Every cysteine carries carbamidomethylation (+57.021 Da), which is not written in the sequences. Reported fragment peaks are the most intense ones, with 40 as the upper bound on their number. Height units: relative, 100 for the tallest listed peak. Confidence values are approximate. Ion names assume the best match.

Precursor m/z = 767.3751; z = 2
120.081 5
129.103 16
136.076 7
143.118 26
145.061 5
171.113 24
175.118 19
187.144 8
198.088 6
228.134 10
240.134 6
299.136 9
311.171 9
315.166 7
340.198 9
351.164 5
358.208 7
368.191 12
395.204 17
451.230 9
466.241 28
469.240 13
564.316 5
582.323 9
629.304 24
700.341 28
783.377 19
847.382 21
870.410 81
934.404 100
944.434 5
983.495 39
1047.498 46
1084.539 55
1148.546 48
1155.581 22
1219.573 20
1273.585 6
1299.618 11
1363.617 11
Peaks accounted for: y1 +R 175.118; y3 +GY 395.204; y4 +A 466.241; y5 +Y 629.304; y6 +A 700.341; y7 +M(+15.99) 847.382; y8 +S 934.404; y9 +L 1047.498; y10 +T 1148.546; y11 +A 1219.573; y13 +GS 1363.617; b2 +GL 171.113; b3 +G 228.134; b4 +S 315.166; y7-CH4SO 783.377; y8-CH4SO 870.410; y9-CH4SO 983.495; y10-CH4SO 1084.539; y11-CH4SO 1155.581; b5-H2O 368.191; b6-H2O 469.240; b7-H2O 582.323; a2 143.118; internal-GS 145.061; immonium Y 136.076
Proposed sequence: GLGSATLSM(+15.99)AYAGYR 0.99
Chemical formula: C66H104N18O22S | Explained intensity: 86% | Cleavages seen: 12 of 14 | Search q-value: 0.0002 | Protein match: Malate dehydrogenase (SMACR_07106, A0A8S8ZPP0) | Precursor neutral mass: 1532.736 Da | Order taken from the database: G1-L2, G13-Y14

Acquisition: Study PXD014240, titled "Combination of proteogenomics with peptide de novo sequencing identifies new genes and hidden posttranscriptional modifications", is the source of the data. The sample originates from Sordaria macrospora. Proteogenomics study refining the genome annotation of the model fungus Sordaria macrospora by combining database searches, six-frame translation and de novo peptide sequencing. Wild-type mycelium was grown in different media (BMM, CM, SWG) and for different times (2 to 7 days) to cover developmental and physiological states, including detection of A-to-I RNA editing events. Conditions of this sample: strain: R19027 (wild type); genotype: wild type; genome: PRJNA391581; material: mycelium; time: 7 days; medium: BMM liquid medium; method: trypsin digestion, pH 8. Digest: trypsin.